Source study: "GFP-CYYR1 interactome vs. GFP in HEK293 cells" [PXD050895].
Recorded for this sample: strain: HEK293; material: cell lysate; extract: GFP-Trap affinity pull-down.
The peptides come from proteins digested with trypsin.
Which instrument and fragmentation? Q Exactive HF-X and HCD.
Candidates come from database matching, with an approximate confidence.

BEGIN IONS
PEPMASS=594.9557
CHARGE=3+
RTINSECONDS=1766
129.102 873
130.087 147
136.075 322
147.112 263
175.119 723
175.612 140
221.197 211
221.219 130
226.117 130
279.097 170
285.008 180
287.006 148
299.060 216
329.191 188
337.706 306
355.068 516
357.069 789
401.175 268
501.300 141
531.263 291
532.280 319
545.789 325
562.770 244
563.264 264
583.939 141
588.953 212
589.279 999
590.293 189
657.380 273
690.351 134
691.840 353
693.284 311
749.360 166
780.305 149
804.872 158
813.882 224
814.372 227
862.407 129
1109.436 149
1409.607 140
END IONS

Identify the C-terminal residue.
R, that is, arginine.

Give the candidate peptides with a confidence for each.
1. REDYESQSNPVFRR	0.99

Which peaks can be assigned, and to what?
175.119: y1+; 337.706: y5++; 545.789: y9++; 691.840: y11++; 749.360: y12++; 813.882: y13++; 401.175: b3+; 693.284: b5+; 780.305: b6+; 1109.436: b9+; 804.872: b13++; 657.380: y5-NH3+; 329.191: y5-NH3++; 588.953: precursor-H2O+++; 589.279: precursor-NH3+++; 279.097: int(DY); 136.075: imm(Y)

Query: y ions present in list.
y1, y5, y9, y11, y12 and y13.

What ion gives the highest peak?
m/z 589.279 is labelled precursor-NH3+++, which refers to the whole peptide after loss of ammonia.